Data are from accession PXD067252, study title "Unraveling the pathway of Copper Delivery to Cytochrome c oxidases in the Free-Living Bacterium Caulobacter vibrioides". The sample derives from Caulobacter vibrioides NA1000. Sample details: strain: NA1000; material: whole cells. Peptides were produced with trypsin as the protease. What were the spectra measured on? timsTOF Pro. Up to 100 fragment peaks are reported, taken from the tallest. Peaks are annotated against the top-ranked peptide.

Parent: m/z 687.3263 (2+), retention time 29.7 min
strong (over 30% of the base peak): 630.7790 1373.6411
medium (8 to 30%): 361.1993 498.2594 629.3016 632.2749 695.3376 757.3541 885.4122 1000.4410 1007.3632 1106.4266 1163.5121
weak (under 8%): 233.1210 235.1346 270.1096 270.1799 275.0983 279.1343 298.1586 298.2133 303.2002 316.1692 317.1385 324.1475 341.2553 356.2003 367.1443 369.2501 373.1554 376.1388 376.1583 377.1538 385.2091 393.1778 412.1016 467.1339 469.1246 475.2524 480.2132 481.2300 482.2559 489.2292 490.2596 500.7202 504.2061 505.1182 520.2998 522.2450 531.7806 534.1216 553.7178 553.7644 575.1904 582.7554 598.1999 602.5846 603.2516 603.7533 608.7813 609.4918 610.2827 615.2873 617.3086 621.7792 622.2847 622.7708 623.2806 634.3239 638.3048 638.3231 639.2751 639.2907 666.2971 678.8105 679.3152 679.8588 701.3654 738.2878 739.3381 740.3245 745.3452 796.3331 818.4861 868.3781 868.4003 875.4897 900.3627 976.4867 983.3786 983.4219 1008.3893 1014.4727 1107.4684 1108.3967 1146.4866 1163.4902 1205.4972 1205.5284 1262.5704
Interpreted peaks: 361.20 -> y2; 498.26 -> y3; 629.30 -> y4; 757.35 -> y5; 885.41 -> y6; 1000.44 -> y7; 500.72 -> y7²⁺; 1163.51 -> y8; 630.78 -> y9²⁺; 489.23 -> b4; 745.35 -> b6; 481.23 -> y3-NH3; 740.32 -> y5-NH3; 868.38 -> y6-NH3; 983.42 -> y7-NH3; 1146.49 -> y8-NH3; 621.78 -> y9-H2O²⁺; 356.20 -> b3-H2O; 678.81 -> precursor-NH3²⁺; 1373.64 -> precursor; 504.21 -> internal-PYDQ; 622.28 -> y9-H2O²⁺ 13C; 679.32 -> precursor-NH3²⁺ 13C
Candidates, best first:
1) LPYDQQMHWR (prob. 0.99)
Modifications: none; Elemental formula: C62H88N18O16S; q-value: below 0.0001; Measured neutral mass: 1372.638 Da